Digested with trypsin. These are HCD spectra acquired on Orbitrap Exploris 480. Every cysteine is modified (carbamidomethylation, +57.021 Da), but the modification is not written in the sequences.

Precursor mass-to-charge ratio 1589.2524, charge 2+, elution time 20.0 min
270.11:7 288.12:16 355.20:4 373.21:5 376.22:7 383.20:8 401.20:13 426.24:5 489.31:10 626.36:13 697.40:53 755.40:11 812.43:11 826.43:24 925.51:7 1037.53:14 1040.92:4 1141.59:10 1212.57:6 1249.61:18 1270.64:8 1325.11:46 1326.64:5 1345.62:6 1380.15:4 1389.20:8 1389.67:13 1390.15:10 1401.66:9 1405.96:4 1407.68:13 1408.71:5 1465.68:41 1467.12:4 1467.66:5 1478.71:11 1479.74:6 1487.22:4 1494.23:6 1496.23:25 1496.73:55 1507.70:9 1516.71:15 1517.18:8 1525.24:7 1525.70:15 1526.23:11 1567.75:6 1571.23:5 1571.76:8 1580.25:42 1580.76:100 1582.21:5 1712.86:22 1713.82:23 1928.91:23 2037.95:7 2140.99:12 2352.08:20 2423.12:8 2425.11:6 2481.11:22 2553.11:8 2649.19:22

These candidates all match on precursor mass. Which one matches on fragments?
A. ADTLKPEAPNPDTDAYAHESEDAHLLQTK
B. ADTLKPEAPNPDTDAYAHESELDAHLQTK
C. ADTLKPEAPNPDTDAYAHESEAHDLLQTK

ADTLKPEAPNPDTDAYAHESELDAHLQTK, labeled B.

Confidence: 0.99
Fragment matches:
376.22: y3+
489.31: y4+
697.40: y6+
812.43: y7+
925.51: y8+
1141.59: y10+
1270.64: y11+
1407.68: y12+
1478.71: y13+
1928.91: y17+
2140.99: y19+
2352.08: y21+
2423.12: y22+
2649.19: y24+
1325.11: y24++
1496.23: y27++
288.12: b3+
401.20: b4+
626.36: b6+
755.40: b7+
826.43: b8+
1037.53: b10+
1249.61: b12+
1465.68: b14+
2481.11: b23+
1401.66: b26++
1389.67: y12-H2O+
1380.15: y25-H2O++
1487.22: y27-H2O++
270.11: b3-H2O+
383.20: b4-H2O+
1507.70: b28-NH3++
373.21: a4+
1580.25: prec-H2O++
1580.76: prec-NH3++
355.20: internal KPE
426.24: internal KPEA
1496.73: y27++ 13C